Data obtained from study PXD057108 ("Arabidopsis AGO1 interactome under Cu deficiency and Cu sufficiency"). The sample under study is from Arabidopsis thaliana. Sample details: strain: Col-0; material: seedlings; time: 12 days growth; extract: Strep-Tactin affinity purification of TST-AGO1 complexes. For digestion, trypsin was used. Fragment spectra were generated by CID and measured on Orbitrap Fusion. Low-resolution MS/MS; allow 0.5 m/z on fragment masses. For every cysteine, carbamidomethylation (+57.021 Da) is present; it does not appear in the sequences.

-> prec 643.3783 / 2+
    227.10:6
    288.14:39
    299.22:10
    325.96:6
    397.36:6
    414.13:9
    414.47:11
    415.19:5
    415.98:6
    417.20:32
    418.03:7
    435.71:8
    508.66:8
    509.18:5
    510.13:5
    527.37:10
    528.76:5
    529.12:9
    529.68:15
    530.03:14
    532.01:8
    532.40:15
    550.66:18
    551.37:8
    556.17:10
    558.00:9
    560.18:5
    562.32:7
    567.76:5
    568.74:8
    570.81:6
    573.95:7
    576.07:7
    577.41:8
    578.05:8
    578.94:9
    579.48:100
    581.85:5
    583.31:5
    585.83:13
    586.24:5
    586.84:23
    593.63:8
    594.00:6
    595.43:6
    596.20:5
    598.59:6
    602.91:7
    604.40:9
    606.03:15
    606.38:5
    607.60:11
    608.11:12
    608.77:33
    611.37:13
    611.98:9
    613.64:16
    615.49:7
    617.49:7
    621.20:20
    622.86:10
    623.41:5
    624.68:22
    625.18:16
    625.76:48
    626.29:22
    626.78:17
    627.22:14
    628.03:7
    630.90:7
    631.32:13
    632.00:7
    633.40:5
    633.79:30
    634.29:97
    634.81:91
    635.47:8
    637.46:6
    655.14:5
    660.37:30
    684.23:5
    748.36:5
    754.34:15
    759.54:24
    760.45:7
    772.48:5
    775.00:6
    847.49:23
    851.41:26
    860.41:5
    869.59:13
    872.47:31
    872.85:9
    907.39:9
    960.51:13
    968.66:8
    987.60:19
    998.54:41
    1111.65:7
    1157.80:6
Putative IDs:
1. KGLDIVKDELR	99%
Mods: none; Molecular formula: C56H100N16O18; Monoisotopic mass: 1284.7402 Da; Error: +1.5 ppm; Intensity explained: 39%; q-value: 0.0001; Order taken from the database: G2-L3
Interpreted peaks:
288.14 → y2
299.22 → b3
397.36 → b4-NH3
414.47 → b4
417.20 → y3
418.03 → y3 13C
509.18 → b5-H2O
527.37 → b5
532.40 → y4
579.48 → y10^2+
626.29 → b6
634.29 → p-H2O^2+
660.37 → y5
754.34 → b7
759.54 → y6
760.45 → y6 13C
851.41 → b8-H2O
869.59 → b8
872.47 → y7
987.60 → y8
998.54 → b9
1111.65 → b10